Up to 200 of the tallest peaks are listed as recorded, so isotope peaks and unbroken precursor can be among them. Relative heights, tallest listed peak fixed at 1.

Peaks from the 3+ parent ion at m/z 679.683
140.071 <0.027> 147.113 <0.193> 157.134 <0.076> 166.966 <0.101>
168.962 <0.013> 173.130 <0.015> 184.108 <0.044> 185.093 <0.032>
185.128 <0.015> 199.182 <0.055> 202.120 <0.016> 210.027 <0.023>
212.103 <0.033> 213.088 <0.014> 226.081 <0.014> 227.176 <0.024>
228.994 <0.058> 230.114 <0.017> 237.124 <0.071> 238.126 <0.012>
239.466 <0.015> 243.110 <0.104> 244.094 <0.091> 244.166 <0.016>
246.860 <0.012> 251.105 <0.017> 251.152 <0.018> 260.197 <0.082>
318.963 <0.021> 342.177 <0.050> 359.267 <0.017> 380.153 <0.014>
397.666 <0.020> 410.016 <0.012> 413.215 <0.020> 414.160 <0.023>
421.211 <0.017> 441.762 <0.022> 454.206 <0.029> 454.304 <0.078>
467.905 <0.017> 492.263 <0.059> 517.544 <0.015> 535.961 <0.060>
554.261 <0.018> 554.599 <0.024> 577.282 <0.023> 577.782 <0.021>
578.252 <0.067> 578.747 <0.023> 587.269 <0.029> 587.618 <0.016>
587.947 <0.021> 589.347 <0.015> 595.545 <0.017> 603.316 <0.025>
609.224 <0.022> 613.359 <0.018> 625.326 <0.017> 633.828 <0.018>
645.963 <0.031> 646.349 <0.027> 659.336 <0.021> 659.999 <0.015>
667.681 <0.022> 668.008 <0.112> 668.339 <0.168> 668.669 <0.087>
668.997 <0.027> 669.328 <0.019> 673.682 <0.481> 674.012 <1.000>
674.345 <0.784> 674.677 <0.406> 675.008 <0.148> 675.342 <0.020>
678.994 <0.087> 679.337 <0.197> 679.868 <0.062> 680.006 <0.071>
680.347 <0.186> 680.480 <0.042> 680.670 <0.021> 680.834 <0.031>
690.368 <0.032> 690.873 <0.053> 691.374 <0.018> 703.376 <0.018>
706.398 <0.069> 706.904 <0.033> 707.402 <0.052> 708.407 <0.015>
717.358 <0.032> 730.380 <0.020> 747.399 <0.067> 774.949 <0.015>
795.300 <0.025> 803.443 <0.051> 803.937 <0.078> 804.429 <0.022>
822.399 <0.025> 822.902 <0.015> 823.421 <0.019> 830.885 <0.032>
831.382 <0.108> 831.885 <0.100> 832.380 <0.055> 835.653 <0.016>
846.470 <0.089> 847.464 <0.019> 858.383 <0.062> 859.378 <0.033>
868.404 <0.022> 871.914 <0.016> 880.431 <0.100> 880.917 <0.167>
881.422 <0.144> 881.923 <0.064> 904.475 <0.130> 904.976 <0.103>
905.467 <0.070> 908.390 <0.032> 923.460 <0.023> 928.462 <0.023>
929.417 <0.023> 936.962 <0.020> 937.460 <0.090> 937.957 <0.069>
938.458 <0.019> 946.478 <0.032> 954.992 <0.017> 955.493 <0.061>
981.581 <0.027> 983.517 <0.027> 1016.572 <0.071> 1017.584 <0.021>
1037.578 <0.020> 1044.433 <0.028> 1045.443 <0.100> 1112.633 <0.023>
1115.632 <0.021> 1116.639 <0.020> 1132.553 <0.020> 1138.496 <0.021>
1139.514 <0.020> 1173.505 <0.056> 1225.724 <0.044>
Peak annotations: y(1) +K (147.113); y(2) +I (260.197); y(3) +V (359.267); y(7)(2+) (441.762); y(8) +V (981.581); y(9) +M (1112.633); y(10) +L (1225.724); y(10)(2+) (613.359); y(11)(2+) +W (706.398); y(13)(2+) +GH (803.443); y(15)(2+) +SD (904.475); y(15)(3+) (603.316); y(16)(2+) +T (954.992); b(2) +QT (230.114); y(16)-17(2+) (946.478); b(2)-18 (212.103); b(2)-17 (213.088); b(4)-18 (414.160); b(6)-17 (609.224); b(7)-17 (795.300); b(7)-18(2+) (397.666); b(8)-17 (908.390); b(8)-18(2+) (454.206); b(10)-17 (1138.496); b(14)-18(2+) (830.885); b(14)-17(2+) (831.382); b(15)-18(2+) (880.431); b(15)-17(2+) (880.917); b(16)-18(2+) (936.962); b(16)-17(2+) (937.460); a(2) (202.120); precursor-18(3+) (673.682); precursor-17(3+) (674.012); precursor-17(3+)+i (674.345); precursor-17(3+)+2i (674.677); precursor-17(3+)+3i (675.008); y(11)(2+)+i (706.904); y(11)(2+)+2i (707.402); b(14)-17(2+)+i (831.885); b(14)-17(2+)+2i (832.380); b(15)-17(2+)+i (881.422); b(15)-17(2+)+2i (881.923); y(15)(2+)+i (904.976); b(16)-17(2+)+i (937.957); b(16)-17(2+)+2i (938.458)
Peptide call: QTSDGHWLMVHRTEVIK - very strong, 99%
Chemical formula: C89H141N27O26S | Monoisotopic mass: 2036.0262 Da | Bond coverage: 11 of 16 | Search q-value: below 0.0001 | Protein match: Copine-3 (Cpne3, Q8BT60) | Location: 168-184 | Order taken from the database: S3-D4, G5-H6, H11-E14

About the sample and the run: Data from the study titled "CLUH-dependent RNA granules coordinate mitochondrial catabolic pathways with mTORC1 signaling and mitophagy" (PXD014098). This one is from Mus musculus. Recorded for this sample: material: primary hepatocytes; genotype: liver-specific Cluh knockout. Peptides were generated by digestion with trypsin. The measurements used Q Exactive as the mass spectrometer and HCD for fragmentation.